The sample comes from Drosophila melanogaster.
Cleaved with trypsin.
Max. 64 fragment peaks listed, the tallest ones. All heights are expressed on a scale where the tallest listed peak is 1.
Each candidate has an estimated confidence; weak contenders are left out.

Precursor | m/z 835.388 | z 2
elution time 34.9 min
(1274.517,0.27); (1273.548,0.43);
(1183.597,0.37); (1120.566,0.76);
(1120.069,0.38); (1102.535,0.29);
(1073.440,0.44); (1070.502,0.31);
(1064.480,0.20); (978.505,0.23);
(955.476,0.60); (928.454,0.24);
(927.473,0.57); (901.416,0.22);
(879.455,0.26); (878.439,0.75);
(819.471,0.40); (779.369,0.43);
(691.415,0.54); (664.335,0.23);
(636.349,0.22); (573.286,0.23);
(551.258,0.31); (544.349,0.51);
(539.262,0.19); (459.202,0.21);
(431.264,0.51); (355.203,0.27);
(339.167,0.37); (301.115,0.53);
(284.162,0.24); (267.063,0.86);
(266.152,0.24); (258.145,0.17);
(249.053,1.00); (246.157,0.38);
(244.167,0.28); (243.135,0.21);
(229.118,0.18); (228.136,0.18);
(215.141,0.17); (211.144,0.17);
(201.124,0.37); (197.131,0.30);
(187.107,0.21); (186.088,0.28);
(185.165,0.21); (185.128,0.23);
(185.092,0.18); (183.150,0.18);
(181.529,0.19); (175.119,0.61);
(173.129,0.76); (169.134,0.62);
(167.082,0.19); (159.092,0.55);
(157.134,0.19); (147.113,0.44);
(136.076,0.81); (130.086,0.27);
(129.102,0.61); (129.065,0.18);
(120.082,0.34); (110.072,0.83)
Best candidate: ANDWLDPDAVAEEPK
Reliability: 99%
From protein: Guanylate kinase-associated protein mars (mars, Q7K3L1)
Species: Drosophila melanogaster
Measured neutral mass: 1668.761 Da
Order not fixed by the main ion series: A1-N2, P7-V10, A11-E13
Fragment annotation: 129.102 is y1-H2O, 130.086 is y1-NH3, 147.113 is y1, 159.092 is imm. W, 186.088 is b2, 244.167 is y2, 301.115 is b3, 355.203 is y3-H2O, 573.286 is y5, 955.476 is y9, 1070.502 is y10, 1183.597 is y11